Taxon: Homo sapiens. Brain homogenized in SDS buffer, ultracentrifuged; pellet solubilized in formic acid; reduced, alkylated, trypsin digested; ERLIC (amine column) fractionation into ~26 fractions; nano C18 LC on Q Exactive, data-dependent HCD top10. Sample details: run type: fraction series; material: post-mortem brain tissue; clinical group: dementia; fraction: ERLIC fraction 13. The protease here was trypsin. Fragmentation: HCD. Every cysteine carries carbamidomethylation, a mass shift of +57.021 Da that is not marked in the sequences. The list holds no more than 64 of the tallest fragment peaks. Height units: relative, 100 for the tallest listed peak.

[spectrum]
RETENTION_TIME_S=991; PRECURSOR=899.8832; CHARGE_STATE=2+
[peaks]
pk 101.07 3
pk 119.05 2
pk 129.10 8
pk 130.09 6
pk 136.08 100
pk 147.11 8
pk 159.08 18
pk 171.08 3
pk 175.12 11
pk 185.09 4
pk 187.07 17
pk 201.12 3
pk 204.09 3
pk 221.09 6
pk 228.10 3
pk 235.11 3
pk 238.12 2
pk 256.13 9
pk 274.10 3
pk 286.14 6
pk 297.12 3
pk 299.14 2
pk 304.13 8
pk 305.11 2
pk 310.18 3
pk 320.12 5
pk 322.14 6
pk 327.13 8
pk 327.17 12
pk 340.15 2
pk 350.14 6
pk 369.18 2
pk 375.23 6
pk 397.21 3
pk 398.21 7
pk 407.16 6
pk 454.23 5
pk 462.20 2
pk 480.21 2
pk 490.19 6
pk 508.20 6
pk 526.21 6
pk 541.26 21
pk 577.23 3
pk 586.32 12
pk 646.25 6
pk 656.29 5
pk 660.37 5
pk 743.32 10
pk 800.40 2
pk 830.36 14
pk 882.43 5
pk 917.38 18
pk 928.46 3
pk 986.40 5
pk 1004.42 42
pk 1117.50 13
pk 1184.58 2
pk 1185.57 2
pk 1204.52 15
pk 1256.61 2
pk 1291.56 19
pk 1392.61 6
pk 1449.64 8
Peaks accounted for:
  147.11 y1 +K
  310.18 y2 +Y
  397.21 y3 +S
  454.23 y4 +G
  541.26 y5 +S
  656.29 y6 +N[+0.9840]
  743.32 y7 +S
  830.36 y8 +S
  917.38 y9 +S
  1004.42 y10 +S
  1117.50 y11 +L
  1204.52 y12 +S
  1291.56 y13 +S
  1392.61 y14 +T
  1449.64 y15 +G
  187.07 b2 +DA
  350.14 b3 +Y
  407.16 b4 +G
  508.20 b5 +T
  129.10 y1-H2O
  130.09 y1-NH3
  986.40 y10-H2O
  490.19 b5-H2O
  577.23 b6-H2O
  159.08 a2
  322.14 a3
  480.21 a5
  201.12 int. SL
  221.09 int. YG
  235.11 int. AY
  136.08 immonium Y
Possible sequences:
- DAYGTSSLSSSSN[+0.9840]SGSYK (prob. 0.99)
Error: -1.2 ppm | Bonds covered: 16 of 17 | Taxon: Homo sapiens | Precursor neutral mass: 1797.752 Da